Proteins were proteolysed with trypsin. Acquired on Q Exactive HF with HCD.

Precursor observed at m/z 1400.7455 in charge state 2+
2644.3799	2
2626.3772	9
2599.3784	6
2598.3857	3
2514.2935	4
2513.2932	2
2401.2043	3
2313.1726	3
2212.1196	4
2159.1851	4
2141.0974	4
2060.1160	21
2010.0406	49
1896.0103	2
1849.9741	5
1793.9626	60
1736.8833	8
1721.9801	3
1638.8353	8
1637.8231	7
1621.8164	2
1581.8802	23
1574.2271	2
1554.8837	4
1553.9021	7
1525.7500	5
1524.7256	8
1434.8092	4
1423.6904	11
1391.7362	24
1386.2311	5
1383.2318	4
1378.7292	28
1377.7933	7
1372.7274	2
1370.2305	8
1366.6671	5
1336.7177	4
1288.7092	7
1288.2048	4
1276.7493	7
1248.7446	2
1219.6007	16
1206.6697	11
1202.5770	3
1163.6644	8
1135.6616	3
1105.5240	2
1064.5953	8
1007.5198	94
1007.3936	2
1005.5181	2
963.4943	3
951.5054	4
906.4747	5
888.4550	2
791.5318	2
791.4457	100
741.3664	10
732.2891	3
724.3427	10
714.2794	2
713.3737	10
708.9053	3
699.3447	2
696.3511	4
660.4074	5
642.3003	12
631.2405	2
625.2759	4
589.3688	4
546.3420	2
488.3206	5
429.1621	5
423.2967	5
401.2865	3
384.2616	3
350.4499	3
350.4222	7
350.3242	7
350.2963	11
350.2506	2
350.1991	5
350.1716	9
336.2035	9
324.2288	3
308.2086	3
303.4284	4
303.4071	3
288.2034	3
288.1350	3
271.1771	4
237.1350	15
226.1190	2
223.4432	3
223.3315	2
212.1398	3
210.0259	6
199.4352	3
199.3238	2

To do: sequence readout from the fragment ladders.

The precursor ion (m/z 1400.7455, charge 2+) has a neutral mass of 2799.476 Da.

The y series goes from the C-terminus, and its starting value is water plus a proton (19.018):
y2 288.2034: +269.1856 = possibly L/I + R (order not shown)
y3 401.2865: +113.0831 = L/I
y4 488.3206: +87.0341 = S
y5 589.3688: +101.0482 = T
y6 660.4074: +71.0386 = A
y7 791.4457: +131.0383 = M
y8 906.4747: +115.0290 = D
y9 1007.5198: +101.0451 = T
y11 1219.6007: +212.0809 = possibly D + P (order not shown)
y12 1366.6671: +147.0664 = F
y13 1423.6904: +57.0233 = G
y14 1524.7256: +101.0352 = T
y15 1637.8231: +113.0975 = L/I
y16 1736.8833: +99.0602 = V
y17 1849.9741: +113.0908 = L/I
y19 2060.1160: +210.1419 = possibly L/I + P (order not shown)
y20 2159.1851: +99.0691 = V
Step from the final y ion to the whole peptide (MH+): 641.30 = unidentified residues

b-ion ladder, read starting at the N-terminus, from a single proton (1.007):
b(n) 642.3003: +641.2930 = unidentified residues
b(n) 741.3664: +99.0661 = V
b(n) 951.5054: +210.1390 = possibly L/I + P (order not shown)
b(n) 1064.5953: +113.0899 = L/I
b(n) 1163.6644: +99.0691 = V
b(n) 1276.7493: +113.0849 = L/I
b(n) 1377.7933: +101.0440 = T
b(n) 1434.8092: +57.0159 = G
b(n) 1581.8802: +147.0710 = F
b(n) 1793.9626: +212.0824 = possibly D + P (order not shown)
b(n) 2010.0406: +216.0780 = possibly D + T, or E + S (order not shown)
b(n) 2141.0974: +131.0568 = M
b(n) 2212.1196: +71.0222 = A
b(n) 2313.1726: +101.0530 = T
b(n) 2513.2932: +200.1206 = possibly L/I + S, or T + V (order not shown)
b(n) 2626.3772: +113.0840 = L/I
MH+ - H2O - last b ion: 156.10 = R

Together the steps give [gap 641.2930]V[gap 210.1390]LVLTGF[gap 212.0824]TDMATSLLR, with each open stretch written as its mass. Mass does not tell L from I, so L stands for either.

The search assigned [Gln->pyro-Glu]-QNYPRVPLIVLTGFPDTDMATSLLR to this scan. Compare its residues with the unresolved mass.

641.2930: [Gln->pyro-Glu]-QNYPR, 641.292 by calculation
210.1390: PL, 210.137 by calculation
212.0824: PD, 212.080 by calculation
The peptide's calculated mass is 2799.463 Da.

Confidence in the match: almost certain, 99%
Fragment matches:
288.2034: y2+
401.2865: y3+
488.3206: y4+
589.3688: y5+
660.4074: y6+
791.4457: y7+
906.4747: y8+
1007.5198: y9+
1219.6007: y11+
1366.6671: y12+
1423.6904: y13+
1524.7256: y14+
1637.8231: y15+
1736.8833: y16+
1849.9741: y17+
2060.1160: y19+
2159.1851: y20+
1206.6697: y22++
1288.2048: y23++
642.3003: b5+
741.3664: b6+
951.5054: b8+
1064.5953: b9+
1163.6644: b10+
1276.7493: b11+
1377.7933: b12+
1434.8092: b13+
1581.8802: b14+
1793.9626: b16+
2010.0406: b18+
1005.5181: b18++
2141.0974: b19+
2212.1196: b20+
2313.1726: b21+
2513.2932: b23+
2626.3772: b24+
271.1771: y2-NH3+
384.2616: y3-NH3+
888.4550: y8-H2O+
1105.5240: y10-NH3+
1202.5770: y11-NH3+
1336.7177: y24-NH3++
625.2759: b5-NH3+
724.3427: b6-NH3+
708.9053: b13-H2O++
713.3737: a6+
1135.6616: a10+
1248.7446: a11+
1391.7362: prec-H2O++
324.2288: int(PLI)
423.2967: int(VPLI)
429.1621: int(PDTD)
631.2405: int(PDTDMA)
1288.7092: y23++ M+1
1638.8353: y15+ M+1
2514.2935: b23+ M+1